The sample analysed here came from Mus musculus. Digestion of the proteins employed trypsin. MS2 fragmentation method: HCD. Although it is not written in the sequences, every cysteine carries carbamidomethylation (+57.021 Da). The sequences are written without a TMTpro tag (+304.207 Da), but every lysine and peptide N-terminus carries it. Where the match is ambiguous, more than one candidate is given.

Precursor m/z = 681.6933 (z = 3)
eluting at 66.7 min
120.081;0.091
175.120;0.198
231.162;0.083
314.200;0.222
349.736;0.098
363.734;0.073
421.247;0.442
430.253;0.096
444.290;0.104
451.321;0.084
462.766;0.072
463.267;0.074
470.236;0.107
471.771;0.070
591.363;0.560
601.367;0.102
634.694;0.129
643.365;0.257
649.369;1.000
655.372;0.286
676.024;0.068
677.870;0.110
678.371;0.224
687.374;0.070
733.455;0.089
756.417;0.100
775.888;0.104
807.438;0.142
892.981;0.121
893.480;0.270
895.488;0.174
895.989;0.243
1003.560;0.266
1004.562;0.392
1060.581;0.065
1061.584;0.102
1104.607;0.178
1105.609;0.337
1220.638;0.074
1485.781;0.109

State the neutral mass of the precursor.
The calculation (m/z − 1.00728) × 3 returns 2042.058 Da.

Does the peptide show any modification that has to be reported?
Yes, namely phosphorylation on S3.

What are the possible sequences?
1. RPS(+79.97)VDTPVTDVGFLR, probability 99%

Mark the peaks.
m/z 591.363: y5
m/z 421.247: b5-H3PO4++
m/z 1003.560: y9
m/z 314.200: b3-H3PO4++
m/z 175.120: y1
m/z 1104.607: y10
m/z 807.438: y7
m/z 677.870: b10-H3PO4++
m/z 470.236: b5++
m/z 120.081: Imm-F
m/z 231.162: b1++
m/z 363.734: b4-H3PO4++
m/z 471.771: b6-H3PO4++
m/z 676.024: precursor-NH3+++

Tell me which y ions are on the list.
y1, y5, y7, y9 and y10.

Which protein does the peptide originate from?
Brain-enriched guanylate kinase-associated protein (Begain, Q68EF6), residues 244 to 258.